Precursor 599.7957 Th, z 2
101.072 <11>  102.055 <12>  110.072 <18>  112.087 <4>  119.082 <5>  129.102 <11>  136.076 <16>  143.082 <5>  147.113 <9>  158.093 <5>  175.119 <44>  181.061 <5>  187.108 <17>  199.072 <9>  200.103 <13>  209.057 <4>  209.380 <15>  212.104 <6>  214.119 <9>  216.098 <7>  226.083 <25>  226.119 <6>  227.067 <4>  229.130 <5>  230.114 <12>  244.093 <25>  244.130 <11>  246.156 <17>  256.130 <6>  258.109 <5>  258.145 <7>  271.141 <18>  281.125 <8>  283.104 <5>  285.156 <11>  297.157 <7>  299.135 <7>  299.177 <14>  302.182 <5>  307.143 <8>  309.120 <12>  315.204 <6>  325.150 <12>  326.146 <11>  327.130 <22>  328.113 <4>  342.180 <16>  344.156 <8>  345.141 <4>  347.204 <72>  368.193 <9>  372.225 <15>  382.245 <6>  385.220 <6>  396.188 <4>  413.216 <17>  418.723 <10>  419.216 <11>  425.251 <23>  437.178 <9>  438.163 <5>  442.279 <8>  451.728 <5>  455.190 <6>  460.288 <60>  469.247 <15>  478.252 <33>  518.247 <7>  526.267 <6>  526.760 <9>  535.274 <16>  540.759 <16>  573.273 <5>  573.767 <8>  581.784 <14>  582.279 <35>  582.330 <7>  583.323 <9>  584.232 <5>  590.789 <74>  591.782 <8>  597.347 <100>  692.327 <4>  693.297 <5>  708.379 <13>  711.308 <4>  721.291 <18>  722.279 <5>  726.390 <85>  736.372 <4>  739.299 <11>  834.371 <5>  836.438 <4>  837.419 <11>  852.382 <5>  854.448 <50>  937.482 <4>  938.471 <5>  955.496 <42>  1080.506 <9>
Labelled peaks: 597.347 -> y5 | 726.390 -> y6 | 590.789 -> prec-H2O 2+ | 347.204 -> y3 | 460.288 -> y4 | 854.448 -> y7 | 175.119 -> y1 | 955.496 -> y8 | 478.252 -> y8 2+ | 226.083 -> b2-H2O | 244.093 -> b2 | 327.130 -> b3-H2O | 110.072 -> H immonium | 721.291 -> b6-H2O | 246.156 -> y2 | 535.274 -> y9 2+ | 469.247 -> y8-H2O 2+ | 299.177 -> y5 2+ | 708.379 -> y6-H2O | 102.055 -> a1 | 230.114 -> TQ internal | 837.419 -> y7-NH3 | 326.146 -> NTQ-H2O internal | 739.299 -> b6 | 419.216 -> y7-NH3 2+ | 101.072 -> Q immonium | 418.723 -> y7-H2O 2+ | 526.760 -> y9-NH3 2+ | 442.279 -> y4-H2O | 344.156 -> NTQ internal | 216.098 -> a2 | 455.190 -> b4-H2O | 212.104 -> TQ-H2O internal | 526.267 -> y9-H2O 2+ | 258.109 -> QQ[Deamidated] internal | 722.279 -> b6-NH3 | 852.382 -> b7 | 158.093 -> y1-NH3 | 584.232 -> b5-H2O | 834.371 -> b7-H2O | 938.471 -> y8-NH3 | 229.130 -> y2-NH3 | 227.067 -> b2-NH3 | 711.308 -> a6 | 836.438 -> y7-H2O | 937.482 -> y8-H2O | 112.087 -> R-NH3 immonium | 345.141 -> b3 | 328.113 -> b3-NH3
Shortlist:
1) ENTQQ[Deamidated]HITAR [99%]
Mods: deamidation on Q5
Backbone bonds with an ion: 9 of 9
Protein: Cathepsin G (CTSG, P08311)
Residues: 83-92
Protein's organism: Homo sapiens
Order not fixed by the main ion series: none

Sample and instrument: Species of origin: Homo sapiens. The sample: material: stimulated saliva; extract: LysC and trypsin digest; method: nano-LC C18 reversed phase, Q Exactive HF, top12 DDA HCD. Digestion: trypsin. Ions fragmented via HCD.